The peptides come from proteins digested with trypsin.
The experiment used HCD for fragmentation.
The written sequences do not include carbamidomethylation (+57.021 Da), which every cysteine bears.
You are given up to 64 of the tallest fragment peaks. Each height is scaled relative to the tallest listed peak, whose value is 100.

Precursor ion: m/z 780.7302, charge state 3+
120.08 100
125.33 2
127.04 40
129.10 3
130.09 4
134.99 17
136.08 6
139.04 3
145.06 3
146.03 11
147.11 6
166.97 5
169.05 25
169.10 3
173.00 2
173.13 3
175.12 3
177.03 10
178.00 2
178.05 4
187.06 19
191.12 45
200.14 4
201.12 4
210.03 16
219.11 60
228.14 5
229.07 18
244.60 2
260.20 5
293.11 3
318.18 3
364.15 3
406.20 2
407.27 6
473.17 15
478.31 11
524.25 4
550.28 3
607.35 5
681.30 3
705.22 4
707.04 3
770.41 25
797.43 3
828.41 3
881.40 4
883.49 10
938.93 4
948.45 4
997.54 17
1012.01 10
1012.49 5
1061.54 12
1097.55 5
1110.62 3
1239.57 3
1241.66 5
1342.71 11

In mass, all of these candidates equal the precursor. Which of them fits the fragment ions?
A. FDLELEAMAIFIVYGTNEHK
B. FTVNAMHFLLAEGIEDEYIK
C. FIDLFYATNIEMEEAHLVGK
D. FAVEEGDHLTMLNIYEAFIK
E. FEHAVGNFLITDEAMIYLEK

D: FAVEEGDHLTMLNIYEAFIK.

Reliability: almost certain
Fragment assignments: 147.11 y1, 260.20 y2, 407.27 y3, 478.31 y4, 607.35 y5, 770.41 y6, 883.49 y7, 997.54 y8, 1110.62 y9, 1241.66 y10, 1342.71 y11, 1012.01 y17^2+, 1061.54 y18^2+, 219.11 b2, 318.18 b3, 1097.55 b19^2+, 129.10 y1-18, 130.09 y1-17, 191.12 a2, 200.14 int(LN-28), 228.14 int(LN), 293.11 int(YE), 364.15 int(YEA), 120.08 imm F, 136.08 imm Y